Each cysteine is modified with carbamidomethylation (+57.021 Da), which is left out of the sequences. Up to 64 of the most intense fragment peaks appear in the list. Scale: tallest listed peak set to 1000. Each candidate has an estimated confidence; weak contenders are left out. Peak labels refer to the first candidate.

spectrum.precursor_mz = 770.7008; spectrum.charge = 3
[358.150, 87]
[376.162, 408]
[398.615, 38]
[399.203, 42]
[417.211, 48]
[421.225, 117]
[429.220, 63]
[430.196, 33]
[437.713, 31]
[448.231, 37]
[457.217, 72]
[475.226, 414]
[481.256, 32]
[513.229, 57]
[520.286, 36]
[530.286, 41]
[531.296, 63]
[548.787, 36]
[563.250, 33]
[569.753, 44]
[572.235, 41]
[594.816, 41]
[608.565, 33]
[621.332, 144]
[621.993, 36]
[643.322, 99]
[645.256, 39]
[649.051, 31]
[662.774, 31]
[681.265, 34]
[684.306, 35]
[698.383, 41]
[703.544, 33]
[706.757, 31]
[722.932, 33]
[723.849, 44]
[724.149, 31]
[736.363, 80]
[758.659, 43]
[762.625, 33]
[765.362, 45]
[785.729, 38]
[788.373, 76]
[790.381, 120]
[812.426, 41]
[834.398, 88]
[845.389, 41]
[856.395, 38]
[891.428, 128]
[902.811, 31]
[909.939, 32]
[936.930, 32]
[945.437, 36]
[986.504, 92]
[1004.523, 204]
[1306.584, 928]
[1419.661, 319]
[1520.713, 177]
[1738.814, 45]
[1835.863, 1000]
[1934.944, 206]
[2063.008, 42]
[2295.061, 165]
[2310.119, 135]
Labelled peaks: b3-H2O (358.15), b3 (376.16), PAFT internal (417.21), y3 (421.23), b4-H2O (457.22), b4 (475.23), y4 (520.29), y9++ (569.75), y5 (621.33), b6 (643.32), y6 (736.36), b7 (790.38), y14++ (834.40), b8 (891.43), y16-NH3++ (909.94), b9-H2O (986.50), b9 (1004.52), y11 (1306.58), y12 (1419.66), y13 (1520.71), y15 (1738.81), y16 (1835.86), y17 (1934.94), y18 (2063.01)
Putative IDs:
1. GW(kyn)QVPAFTLPANCQDTVVM(ox)R (85%)
Mods: oxidation to kynurenine on W2 and oxidation on M19; Molecular formula: C100H156N28O31S2; Precursor mass error: -5.5 ppm; Matched intensity: 73%; Bond coverage: 13 of 19; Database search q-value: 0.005; Protein match: Glutamate decarboxylase (Amuc_0372, B2UN99); Order taken from the database: G1-W2, P10-A11, N12-Q14, V18-R20

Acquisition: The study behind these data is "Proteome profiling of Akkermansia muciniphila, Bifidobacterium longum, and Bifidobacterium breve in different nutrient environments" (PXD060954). Taxon: Akkermansia muciniphila ATCC BAA-835. The study asks how glycans shape growth and protein expression of Akkermansia muciniphila, Bifidobacterium breve and Bifidobacterium longum in monoculture and pairwise co-culture. Cultures were grown anaerobically for 24 h in BHI base medium alone or with glucose + N-acetylglucosamine, mucin or arabinoxylan, with three biological replicates each, and analysed by label-free proteomics. Sample conditions: strain: ATCC BAA-835; treatment: monoculture; medium: BHI base medium; material: cell pellet; time: 24 h. Protease: trypsin. Recorded on timsTOF Pro.